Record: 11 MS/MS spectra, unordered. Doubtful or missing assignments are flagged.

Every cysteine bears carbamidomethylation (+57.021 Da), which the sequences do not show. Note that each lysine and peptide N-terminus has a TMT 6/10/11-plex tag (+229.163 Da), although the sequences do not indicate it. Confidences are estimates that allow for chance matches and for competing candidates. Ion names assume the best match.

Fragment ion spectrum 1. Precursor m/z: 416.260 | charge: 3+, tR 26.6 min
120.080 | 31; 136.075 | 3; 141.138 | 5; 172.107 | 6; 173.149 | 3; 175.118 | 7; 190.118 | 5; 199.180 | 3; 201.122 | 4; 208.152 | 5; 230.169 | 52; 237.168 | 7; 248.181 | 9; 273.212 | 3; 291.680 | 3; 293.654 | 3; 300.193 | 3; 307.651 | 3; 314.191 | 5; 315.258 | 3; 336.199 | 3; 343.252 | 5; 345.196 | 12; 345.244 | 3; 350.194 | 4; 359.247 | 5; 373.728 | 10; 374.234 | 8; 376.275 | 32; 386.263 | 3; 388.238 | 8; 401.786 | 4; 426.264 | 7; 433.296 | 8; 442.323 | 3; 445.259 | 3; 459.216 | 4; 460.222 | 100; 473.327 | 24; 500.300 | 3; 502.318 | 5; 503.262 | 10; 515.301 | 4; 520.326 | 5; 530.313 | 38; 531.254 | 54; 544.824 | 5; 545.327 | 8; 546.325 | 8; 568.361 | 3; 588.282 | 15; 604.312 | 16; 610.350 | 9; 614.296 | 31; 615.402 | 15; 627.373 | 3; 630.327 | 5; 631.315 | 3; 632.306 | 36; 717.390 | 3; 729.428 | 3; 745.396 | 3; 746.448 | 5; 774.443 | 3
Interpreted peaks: 120.080 -> imm F, 230.169 -> cleaved tag, 237.168 -> y2^2, 314.191 -> b4^2, 359.247 -> y1-NH3, 376.275 -> y1, 426.264 -> b2-NH3, 473.327 -> y2, 610.350 -> b4-NH3, 627.373 -> b4, 746.448 -> a5, 774.443 -> b5
Rank 1: RGPSFPK
Certainty: 85%
PTMs: only the fixed ones | Matched intensity: 26% | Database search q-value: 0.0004 | Organism: Homo sapiens | Observed mass: 1245.758 Da | Order not shown by the fragments: R1-S4

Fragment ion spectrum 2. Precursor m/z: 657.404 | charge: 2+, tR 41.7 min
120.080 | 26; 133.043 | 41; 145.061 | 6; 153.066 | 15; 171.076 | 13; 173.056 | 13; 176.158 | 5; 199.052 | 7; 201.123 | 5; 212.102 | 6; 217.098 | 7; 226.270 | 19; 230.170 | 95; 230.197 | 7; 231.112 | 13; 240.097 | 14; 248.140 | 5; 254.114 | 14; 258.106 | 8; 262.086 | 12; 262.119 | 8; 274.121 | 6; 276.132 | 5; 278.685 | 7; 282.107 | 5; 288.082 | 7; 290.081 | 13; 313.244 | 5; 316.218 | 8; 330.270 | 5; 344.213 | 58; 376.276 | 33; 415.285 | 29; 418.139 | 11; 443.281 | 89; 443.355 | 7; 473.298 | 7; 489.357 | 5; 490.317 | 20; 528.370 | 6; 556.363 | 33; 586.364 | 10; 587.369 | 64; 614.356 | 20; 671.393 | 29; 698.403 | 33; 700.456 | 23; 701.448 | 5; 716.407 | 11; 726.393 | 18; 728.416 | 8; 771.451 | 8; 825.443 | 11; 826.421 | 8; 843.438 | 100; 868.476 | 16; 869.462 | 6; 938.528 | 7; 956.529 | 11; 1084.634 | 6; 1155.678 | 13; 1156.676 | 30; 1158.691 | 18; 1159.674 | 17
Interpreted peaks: 230.170 -> cleaved tag, 316.218 -> a1, 344.213 -> b1, 376.276 -> y1, 489.357 -> y2, 586.364 -> a3, 614.356 -> b3, 700.456 -> y4, 825.443 -> b5, 938.528 -> b6
Rank 1: NRNPNLK
Certainty: 85%
PTMs: only the fixed ones | Matched intensity: 23% | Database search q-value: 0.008 | Organism: Homo sapiens | Observed mass: 1312.793 Da | Order not shown by the fragments: R2-N3, P4-N5

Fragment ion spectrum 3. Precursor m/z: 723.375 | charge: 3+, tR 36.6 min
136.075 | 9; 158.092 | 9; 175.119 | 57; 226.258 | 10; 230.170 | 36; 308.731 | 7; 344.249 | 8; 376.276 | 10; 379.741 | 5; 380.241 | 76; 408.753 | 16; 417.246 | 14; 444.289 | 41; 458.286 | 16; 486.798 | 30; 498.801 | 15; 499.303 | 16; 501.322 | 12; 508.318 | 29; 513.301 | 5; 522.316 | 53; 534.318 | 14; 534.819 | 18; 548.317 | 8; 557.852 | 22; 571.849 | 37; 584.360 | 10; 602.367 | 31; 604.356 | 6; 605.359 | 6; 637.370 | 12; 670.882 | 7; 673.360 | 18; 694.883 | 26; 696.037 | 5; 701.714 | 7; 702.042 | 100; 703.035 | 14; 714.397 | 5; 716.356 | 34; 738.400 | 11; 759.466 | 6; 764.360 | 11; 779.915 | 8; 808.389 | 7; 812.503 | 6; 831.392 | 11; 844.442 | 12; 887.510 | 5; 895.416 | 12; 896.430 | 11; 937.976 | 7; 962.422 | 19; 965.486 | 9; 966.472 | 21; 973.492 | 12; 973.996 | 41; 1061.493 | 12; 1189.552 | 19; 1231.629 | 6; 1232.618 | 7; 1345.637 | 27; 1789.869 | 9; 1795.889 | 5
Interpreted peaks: 158.092 -> y1-NH3, 175.119 -> y1, 230.170 -> cleaved tag, 380.241 -> b3^2, 408.753 -> b4^2, 417.246 -> y3, 458.286 -> b5^2, 486.798 -> b6^2, 522.316 -> b7^2, 571.849 -> b8^2, 637.370 -> b9^2, 694.883 -> b10^2, 702.042 -> precursor-CH4SO^3, 716.356 -> y6-CH4SO, 738.400 -> b11^2, 962.422 -> y8-CH4SO, 1061.493 -> y9-CH4SO, 1189.552 -> y11-CH4SO, 1345.637 -> y13-CH4SO
Rank 1: GKDGVGAVMDSM(ox)ELER
Certainty: 95%
PTMs: oxidation on M12 | Matched intensity: 53% | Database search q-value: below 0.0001 | Organism: Homo sapiens | Observed mass: 2167.103 Da | Order not shown by the fragments: G1-D3, M12-E13, L14-E15

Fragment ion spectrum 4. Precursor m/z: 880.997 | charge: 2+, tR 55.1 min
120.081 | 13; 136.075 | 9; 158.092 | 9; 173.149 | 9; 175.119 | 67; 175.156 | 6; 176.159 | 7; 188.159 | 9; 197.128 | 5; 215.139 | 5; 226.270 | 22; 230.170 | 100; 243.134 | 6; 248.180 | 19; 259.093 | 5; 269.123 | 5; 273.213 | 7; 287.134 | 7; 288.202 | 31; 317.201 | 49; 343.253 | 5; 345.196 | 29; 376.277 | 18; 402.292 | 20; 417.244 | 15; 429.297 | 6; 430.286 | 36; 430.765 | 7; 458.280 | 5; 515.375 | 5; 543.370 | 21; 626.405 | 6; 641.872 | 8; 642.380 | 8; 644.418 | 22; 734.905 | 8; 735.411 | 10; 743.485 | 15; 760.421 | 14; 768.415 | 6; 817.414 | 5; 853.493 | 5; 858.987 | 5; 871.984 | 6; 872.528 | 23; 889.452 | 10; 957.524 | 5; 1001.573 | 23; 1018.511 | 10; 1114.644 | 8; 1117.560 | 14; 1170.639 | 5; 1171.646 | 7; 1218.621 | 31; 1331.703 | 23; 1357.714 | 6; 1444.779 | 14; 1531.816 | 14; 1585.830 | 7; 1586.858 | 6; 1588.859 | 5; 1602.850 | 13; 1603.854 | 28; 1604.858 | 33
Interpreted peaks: 158.092 -> y1-NH3, 175.119 -> y1, 197.128 -> internal IT-H2O, 215.139 -> internal IT, 230.170 -> cleaved tag, 243.134 -> internal EL, 259.093 -> internal EE, 287.134 -> y2-NH3, 317.201 -> b1, 402.292 -> a2, 417.244 -> y3, 430.286 -> b2, 515.375 -> a3, 543.370 -> b3, 626.405 -> b4-H2O, 644.418 -> b4, 743.485 -> b5, 760.421 -> y6, 871.984 -> precursor-H2O^2, 872.528 -> b6, 889.452 -> y7, 1001.573 -> b7, 1018.511 -> y8, 1114.644 -> b8, 1117.560 -> y9, 1218.621 -> y10, 1331.703 -> y11, 1444.779 -> y12, 1586.858 -> b12
Rank 1: SIITVEELTEIER
Certainty: 99%
PTMs: only the fixed ones | Matched intensity: 60% | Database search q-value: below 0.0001 | Organism: Homo sapiens | Observed mass: 1759.979 Da | Order not shown by the fragments: T9-E10, I11-E12

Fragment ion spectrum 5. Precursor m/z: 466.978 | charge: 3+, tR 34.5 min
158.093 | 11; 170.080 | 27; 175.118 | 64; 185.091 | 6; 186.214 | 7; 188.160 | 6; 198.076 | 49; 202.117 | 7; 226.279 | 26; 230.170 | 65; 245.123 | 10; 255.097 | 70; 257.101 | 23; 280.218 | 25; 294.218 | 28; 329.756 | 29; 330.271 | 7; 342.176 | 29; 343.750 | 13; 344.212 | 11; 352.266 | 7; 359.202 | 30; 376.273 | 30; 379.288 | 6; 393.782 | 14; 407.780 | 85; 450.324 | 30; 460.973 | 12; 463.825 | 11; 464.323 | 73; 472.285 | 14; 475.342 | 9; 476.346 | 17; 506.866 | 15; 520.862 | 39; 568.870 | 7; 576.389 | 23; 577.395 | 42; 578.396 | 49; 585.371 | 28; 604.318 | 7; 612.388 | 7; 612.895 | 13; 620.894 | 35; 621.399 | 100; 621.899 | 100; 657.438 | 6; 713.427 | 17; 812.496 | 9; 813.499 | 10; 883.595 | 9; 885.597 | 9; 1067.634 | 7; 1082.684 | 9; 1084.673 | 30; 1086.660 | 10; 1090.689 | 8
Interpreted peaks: 158.093 -> y1-NH3, 175.118 -> y1, 230.170 -> cleaved tag, 245.123 -> y2-NH3, 294.218 -> b1^2, 342.176 -> y3-NH3, 343.750 -> b2^2, 359.202 -> y3, 407.780 -> b3^2, 460.973 -> precursor-H2O^3, 464.323 -> b4^2, 472.285 -> y4, 520.862 -> b5^2, 585.371 -> y5, 713.427 -> y6, 812.496 -> y7
Rank 1: KVQLLPSR
Certainty: 99%
PTMs: only the fixed ones | Matched intensity: 37% | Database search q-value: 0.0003 | Observed mass: 1397.912 Da | Order not shown by the fragments: P6-S7

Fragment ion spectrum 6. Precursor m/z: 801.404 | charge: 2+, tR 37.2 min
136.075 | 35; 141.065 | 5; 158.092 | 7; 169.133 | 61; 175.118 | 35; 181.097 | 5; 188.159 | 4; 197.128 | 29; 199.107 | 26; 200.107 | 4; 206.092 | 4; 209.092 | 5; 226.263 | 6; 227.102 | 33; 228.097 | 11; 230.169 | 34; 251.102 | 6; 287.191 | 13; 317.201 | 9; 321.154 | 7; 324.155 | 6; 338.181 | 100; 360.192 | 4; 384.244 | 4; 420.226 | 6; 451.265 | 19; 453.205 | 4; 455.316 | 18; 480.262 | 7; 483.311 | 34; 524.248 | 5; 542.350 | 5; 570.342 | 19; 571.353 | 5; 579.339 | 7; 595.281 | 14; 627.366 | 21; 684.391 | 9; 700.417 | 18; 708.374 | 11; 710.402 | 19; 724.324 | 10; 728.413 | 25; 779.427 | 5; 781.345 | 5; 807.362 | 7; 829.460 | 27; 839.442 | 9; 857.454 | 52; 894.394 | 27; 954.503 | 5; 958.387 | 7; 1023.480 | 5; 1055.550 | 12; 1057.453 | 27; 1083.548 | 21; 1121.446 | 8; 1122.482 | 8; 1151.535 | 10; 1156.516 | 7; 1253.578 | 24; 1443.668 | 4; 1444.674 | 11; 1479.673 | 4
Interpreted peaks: 136.075 -> imm Y, 158.092 -> y1-NH3, 175.118 -> y1, 230.169 -> cleaved tag, 317.201 -> b1, 451.265 -> y3, 480.262 -> b2, 579.339 -> b3, 708.374 -> b4, 779.427 -> b5, 1023.480 -> y8, 1151.535 -> b8
Rank 1: SYVEAQEDYLR
Certainty: 85%
Not ruled out: SYVEAQEDLYR 5%
PTMs: only the fixed ones | Matched intensity: 18% | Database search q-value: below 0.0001 | Organism: Homo sapiens | Observed mass: 1600.793 Da | Order not shown by the fragments: Q6-D8, Y9-L10

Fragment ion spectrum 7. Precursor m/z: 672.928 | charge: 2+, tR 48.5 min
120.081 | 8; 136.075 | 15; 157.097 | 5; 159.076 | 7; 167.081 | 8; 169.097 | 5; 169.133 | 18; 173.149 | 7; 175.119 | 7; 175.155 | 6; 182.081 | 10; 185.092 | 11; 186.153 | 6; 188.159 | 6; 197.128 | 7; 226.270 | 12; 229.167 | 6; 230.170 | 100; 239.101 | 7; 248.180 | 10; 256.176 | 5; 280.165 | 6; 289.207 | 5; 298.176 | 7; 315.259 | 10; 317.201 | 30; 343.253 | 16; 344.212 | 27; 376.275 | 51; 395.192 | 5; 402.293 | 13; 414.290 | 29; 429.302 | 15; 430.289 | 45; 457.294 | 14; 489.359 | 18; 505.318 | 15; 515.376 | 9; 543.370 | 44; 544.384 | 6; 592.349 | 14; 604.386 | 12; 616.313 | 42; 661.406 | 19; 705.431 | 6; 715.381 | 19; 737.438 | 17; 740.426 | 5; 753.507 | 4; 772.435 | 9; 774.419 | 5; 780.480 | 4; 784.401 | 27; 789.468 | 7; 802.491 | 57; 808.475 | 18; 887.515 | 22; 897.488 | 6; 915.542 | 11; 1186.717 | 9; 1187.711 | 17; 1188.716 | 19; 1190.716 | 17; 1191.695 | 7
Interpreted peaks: 230.170 -> cleaved tag, 280.165 -> internal SLP-H2O, 298.176 -> internal SLP, 315.259 -> a1, 343.253 -> b1, 344.212 -> y4-H2O^2, 376.275 -> y1, 402.293 -> a2, 430.289 -> b2, 489.359 -> y2, 515.376 -> a3, 543.370 -> b3, 604.386 -> y3, 705.431 -> y4, 802.491 -> y5
Rank 1: LSLPTDLK
Certainty: 80%
Not ruled out: SILLPSEK 15%
Observed mass: 1343.841 Da

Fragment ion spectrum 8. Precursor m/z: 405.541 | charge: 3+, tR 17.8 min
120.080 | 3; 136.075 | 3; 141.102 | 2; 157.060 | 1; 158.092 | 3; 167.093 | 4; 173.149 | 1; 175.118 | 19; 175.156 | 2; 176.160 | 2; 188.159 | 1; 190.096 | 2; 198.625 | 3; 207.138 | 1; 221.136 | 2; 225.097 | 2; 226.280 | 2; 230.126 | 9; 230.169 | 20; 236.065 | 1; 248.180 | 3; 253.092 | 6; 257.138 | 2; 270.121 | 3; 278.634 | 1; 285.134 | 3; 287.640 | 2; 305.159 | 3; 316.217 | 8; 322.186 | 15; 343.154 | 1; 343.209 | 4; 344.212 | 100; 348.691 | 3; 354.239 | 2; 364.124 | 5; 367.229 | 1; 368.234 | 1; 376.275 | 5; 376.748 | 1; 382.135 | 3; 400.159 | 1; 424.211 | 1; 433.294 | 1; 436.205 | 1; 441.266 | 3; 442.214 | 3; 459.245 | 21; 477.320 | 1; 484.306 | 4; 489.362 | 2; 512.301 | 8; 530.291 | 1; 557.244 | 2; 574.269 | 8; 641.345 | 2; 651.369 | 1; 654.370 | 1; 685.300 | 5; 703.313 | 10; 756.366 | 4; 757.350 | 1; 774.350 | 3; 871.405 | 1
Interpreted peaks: 120.080 -> imm F, 158.092 -> y1-NH3, 175.118 -> y1, 225.097 -> internal DH-CO, 230.126 -> y3^2, 230.169 -> cleaved tag, 253.092 -> internal DH, 257.138 -> internal HF-CO, 278.634 -> y4-H2O^2, 285.134 -> internal HF, 287.640 -> y4^2, 305.159 -> y2-NH3, 316.217 -> a1, 322.186 -> y2, 343.154 -> y5-H2O^2, 344.212 -> b1, 364.124 -> internal EDH-H2O, 382.135 -> internal EDH, 400.159 -> internal DHF, 436.205 -> y7^2, 441.266 -> b2, 442.214 -> y3-NH3, 459.245 -> y3, 484.306 -> a3, 512.301 -> b3, 557.244 -> y4-NH3, 574.269 -> y4, 641.345 -> b4, 685.300 -> y5-H2O, 703.313 -> y5, 756.366 -> b5, 774.350 -> y6, 871.405 -> y7
Rank 1: NPAEDHFR
Certainty: 99%
PTMs: only the fixed ones | Matched intensity: 82% | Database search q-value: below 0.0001 | Organism: Homo sapiens | Observed mass: 1213.601 Da | Order not shown by the fragments: none

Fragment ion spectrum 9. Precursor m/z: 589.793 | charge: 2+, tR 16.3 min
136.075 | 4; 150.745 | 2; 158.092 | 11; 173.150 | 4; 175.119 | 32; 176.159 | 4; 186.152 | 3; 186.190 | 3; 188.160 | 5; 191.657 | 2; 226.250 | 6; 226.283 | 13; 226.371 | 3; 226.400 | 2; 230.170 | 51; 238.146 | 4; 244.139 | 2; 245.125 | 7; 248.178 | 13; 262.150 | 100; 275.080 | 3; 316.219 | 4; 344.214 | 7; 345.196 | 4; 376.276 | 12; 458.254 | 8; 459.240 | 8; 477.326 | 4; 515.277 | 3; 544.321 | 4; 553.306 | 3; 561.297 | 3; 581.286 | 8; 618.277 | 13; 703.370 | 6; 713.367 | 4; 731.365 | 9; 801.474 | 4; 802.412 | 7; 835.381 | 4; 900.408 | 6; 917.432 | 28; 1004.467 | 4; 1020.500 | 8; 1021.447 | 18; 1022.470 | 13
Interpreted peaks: 158.092 -> y1-NH3, 175.119 -> y1, 230.170 -> cleaved tag, 244.139 -> y2-H2O, 245.125 -> y2-NH3, 262.150 -> y2, 275.080 -> internal NC, 316.219 -> a1, 344.214 -> b1, 458.254 -> b2, 561.297 -> y5, 581.286 -> precursor-NH3^2, 618.277 -> b3, 703.370 -> a4, 713.367 -> b4-H2O, 731.365 -> b4, 802.412 -> b5, 835.381 -> y7, 900.408 -> b6-NH3, 917.432 -> b6, 1004.467 -> b7
Rank 1: NNCLADSR
Certainty: 99%
PTMs: only the fixed ones | Matched intensity: 68% | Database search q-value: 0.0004 | Observed mass: 1177.571 Da | Order not shown by the fragments: none

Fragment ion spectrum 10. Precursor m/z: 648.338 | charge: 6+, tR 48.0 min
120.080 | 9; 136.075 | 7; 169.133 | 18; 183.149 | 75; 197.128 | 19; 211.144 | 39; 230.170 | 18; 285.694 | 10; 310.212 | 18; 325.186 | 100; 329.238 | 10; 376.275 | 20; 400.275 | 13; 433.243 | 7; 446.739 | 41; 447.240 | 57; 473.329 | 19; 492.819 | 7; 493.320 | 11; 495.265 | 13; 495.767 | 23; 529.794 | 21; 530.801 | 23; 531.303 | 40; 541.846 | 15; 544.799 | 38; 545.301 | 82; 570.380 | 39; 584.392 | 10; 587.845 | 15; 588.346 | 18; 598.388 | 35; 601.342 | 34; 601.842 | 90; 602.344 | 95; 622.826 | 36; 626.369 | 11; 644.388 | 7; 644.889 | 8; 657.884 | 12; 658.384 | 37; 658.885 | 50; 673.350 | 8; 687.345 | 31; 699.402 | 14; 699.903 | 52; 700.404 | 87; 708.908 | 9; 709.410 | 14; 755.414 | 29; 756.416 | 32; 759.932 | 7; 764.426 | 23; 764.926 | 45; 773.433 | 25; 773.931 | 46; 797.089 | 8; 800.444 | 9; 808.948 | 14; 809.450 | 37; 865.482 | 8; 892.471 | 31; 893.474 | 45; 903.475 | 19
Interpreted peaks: 120.080 -> imm F, 136.075 -> imm Y, 230.170 -> cleaved tag, 285.694 -> y3^2, 376.275 -> y1, 473.329 -> y2, 529.794 -> b7^2, 570.380 -> y3, 622.826 -> b9^2, 687.345 -> b10^2, 797.089 -> b17^3
Rank 1: FRLEAPDADELPKGEFDPGQDTYQHPPK
Certainty: 90%
PTMs: only the fixed ones | Matched intensity: 12% | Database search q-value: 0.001 | Organism: Homo sapiens | Observed mass: 3883.984 Da | Order not shown by the fragments: F1-D7, A8-D9, L11-D17, P18-H25

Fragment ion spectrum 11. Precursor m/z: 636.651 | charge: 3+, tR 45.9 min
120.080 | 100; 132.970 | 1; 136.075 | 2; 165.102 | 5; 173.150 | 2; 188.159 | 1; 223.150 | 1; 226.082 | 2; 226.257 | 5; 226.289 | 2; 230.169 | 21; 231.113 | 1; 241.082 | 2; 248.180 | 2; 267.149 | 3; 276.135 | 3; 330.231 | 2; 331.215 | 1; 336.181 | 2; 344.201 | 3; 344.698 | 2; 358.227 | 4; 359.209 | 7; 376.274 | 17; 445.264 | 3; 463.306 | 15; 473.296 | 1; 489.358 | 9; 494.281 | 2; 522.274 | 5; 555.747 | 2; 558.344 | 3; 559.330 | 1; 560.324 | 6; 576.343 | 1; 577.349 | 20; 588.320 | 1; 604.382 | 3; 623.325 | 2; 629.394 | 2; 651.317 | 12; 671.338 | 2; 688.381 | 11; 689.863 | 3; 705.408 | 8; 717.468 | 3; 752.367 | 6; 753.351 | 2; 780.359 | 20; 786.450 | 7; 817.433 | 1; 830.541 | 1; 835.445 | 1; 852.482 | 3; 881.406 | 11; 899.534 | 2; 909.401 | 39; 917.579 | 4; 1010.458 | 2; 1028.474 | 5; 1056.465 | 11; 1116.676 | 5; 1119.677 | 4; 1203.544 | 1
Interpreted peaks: 120.080 -> imm F, 136.075 -> imm Y, 223.150 -> y2-H2O^2, 230.169 -> cleaved tag, 276.135 -> internal FQ, 331.215 -> a1, 344.201 -> y4-H2O^2, 344.698 -> y4-NH3^2, 359.209 -> b1, 376.274 -> y1, 463.306 -> y2, 494.281 -> a2, 522.274 -> b2, 560.324 -> y3-NH3, 577.349 -> y3, 623.325 -> a3, 651.317 -> b3, 688.381 -> y4-NH3, 705.408 -> y4, 752.367 -> a4, 780.359 -> b4, 835.445 -> y5-NH3, 852.482 -> y5, 881.406 -> a5, 909.401 -> b5, 1028.474 -> a6, 1056.465 -> b6, 1203.544 -> b7
Rank 1: EYEEEFFQNSK
Certainty: 99%
PTMs: only the fixed ones | Matched intensity: 78% | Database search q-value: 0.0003 | Organism: Homo sapiens | Observed mass: 1906.931 Da | Order not shown by the fragments: none

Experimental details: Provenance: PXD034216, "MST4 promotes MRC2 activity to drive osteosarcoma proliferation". The sample was sourced from Homo sapiens. Sample details: strain: SaOS-2; material: osteosarcoma cells; tmt mix: MST4 overexpression and empty vector control, three replicates each. The digestion used trypsin. The spectra come from Orbitrap Fusion, and fragmentation was by HCD.